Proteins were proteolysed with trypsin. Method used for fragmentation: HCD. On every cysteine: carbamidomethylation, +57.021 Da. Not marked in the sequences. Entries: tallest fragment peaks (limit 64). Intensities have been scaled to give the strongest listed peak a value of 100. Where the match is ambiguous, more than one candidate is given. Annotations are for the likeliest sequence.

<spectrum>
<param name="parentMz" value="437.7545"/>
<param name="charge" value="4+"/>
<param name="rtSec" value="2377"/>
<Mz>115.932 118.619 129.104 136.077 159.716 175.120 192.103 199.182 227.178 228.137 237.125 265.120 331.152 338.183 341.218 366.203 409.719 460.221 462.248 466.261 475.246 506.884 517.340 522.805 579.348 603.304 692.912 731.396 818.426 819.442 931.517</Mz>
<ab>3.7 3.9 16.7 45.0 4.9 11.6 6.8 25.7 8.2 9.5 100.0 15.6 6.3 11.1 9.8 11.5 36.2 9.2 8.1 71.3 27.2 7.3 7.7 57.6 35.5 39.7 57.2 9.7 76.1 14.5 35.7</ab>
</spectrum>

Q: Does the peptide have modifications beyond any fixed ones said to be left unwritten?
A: The answer is no.

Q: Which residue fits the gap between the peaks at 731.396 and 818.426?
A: The spacing comes out at 87.030. That corresponds to serine (S), residue mass 87.032.

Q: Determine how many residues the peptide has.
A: Its length is 15 residues.

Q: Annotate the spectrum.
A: a2 = 237.125, y6 = 818.426, y7^2+ = 466.261, y8^2+ = 522.805, y12^2+ = 692.912, immonium Y = 136.077, y4 = 603.304, y6^2+ = 409.719, y7 = 931.517, y9^2+ = 579.348, y3 = 475.246, int(IL-28) = 199.182, b2 = 265.120, y1 = 175.120, y5^2+ = 366.203, y2 = 338.183, int(GGIL) = 341.218, y5 = 731.396, int(GGI) = 228.137, b5-18 = 460.221, int(IL) = 227.178

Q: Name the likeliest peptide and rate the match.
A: TYVGGILLLSKQHYR
Estimated confidence: 99%

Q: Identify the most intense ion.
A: m/z 237.125 is assigned as a2, that is, the first 2 residues (TY), charge 1+, minus CO.

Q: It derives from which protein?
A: Beta-1,4-galactosyltransferase 7 (B4GALT7, Q9UBV7), residues 198 to 212.

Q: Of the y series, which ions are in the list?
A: y1, y2, y3, y4, y5, y6, y7, y8, y9 and y12.